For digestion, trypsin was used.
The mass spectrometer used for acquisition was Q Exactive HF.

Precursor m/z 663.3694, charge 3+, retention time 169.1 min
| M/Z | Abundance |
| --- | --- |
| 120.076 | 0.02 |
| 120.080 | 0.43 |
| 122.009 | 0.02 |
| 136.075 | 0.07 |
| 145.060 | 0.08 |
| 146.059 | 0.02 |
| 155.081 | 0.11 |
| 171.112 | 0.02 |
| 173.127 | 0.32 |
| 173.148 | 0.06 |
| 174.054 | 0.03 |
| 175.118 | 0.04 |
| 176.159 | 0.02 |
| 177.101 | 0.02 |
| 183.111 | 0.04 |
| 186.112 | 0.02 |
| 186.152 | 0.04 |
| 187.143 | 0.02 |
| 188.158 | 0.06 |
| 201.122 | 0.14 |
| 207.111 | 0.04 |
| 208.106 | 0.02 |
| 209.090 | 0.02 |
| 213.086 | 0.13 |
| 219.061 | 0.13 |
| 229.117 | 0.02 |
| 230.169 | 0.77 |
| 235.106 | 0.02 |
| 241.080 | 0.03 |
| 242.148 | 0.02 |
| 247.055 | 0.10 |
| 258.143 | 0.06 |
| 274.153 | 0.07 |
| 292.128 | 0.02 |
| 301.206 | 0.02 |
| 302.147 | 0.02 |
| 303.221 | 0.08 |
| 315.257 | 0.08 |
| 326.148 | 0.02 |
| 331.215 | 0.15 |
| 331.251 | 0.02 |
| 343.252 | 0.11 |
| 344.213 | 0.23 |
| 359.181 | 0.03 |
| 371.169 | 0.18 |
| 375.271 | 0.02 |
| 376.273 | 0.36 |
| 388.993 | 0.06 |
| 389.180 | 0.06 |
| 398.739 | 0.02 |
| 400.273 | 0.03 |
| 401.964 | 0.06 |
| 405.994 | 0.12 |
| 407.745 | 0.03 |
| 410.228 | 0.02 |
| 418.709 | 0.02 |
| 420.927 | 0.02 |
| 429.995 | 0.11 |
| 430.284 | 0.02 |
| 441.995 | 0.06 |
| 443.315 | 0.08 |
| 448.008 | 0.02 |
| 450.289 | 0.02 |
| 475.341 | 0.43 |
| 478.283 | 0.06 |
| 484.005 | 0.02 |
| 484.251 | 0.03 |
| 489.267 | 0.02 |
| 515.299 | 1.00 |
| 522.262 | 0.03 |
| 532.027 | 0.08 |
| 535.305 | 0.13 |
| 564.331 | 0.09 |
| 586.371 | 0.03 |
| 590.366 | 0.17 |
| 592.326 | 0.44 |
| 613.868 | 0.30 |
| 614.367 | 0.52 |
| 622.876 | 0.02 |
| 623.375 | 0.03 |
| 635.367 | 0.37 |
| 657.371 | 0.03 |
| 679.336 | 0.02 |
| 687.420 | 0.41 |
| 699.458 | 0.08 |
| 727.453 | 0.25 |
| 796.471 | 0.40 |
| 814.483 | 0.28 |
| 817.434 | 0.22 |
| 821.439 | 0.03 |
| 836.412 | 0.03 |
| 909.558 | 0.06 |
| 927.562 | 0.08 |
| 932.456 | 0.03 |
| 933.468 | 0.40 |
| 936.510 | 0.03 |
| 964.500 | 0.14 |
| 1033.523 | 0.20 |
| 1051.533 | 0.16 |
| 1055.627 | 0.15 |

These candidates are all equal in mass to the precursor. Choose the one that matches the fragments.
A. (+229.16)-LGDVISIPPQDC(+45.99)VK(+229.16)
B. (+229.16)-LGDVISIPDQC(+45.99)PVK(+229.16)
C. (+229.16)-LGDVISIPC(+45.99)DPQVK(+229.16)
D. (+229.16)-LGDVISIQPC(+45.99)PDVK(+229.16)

D ((+229.16)-LGDVISIQPC(+45.99)PDVK(+229.16)). Ion types: b and y; matched: 9 for A, 9 for B, 9 for C and 16 for D.

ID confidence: confident, 99%
Peak assignments: 173.127 int. IS-CO, 183.111 int. IS-H2O, 201.122 int. IS, 213.086 int. PD, 219.061 int. PC(+45.99)-CO, 230.169 whole tag, 242.148 int. IQ, 247.055 int. PC(+45.99), 315.257 a1, 343.252 b1, 344.213 y4^2, 376.273 y1, 400.273 b2, 418.709 y5^2, 475.341 y2, 515.299 b3, 522.262 y7-H2O^2, 586.371 a4, 590.366 y3, 614.367 b4, 687.420 y4, 699.458 a5, 727.453 b5, 796.471 b6-H2O, 814.483 b6, 836.412 y5, 909.558 b7-H2O, 927.562 b7, 933.468 y6, 1055.627 b8